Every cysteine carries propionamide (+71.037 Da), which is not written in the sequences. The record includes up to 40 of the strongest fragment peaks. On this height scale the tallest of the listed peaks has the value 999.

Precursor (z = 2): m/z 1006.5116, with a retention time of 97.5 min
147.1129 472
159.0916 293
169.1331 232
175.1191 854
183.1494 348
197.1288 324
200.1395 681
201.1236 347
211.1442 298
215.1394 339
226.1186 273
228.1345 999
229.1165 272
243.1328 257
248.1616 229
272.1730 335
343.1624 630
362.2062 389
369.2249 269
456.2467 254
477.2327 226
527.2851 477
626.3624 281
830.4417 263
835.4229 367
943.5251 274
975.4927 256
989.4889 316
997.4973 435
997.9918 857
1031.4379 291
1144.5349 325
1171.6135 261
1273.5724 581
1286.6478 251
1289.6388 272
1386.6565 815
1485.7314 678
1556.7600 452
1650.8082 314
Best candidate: no confident match

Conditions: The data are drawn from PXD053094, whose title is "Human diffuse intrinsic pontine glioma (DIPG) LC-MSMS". The biological material was derived from Homo sapiens. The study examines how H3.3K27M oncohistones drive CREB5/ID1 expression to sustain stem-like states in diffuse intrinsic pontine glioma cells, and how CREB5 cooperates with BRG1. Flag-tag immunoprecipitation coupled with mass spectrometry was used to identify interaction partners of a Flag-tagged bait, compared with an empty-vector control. Experimental condition: material: anti-Flag immunoprecipitate from whole-cell lysate; extract: Flag affinity pull-down, SDS-PAGE gel bands. Peptides were produced with trypsin as the protease. How were the spectra acquired? On Q Exactive HF, using HCD.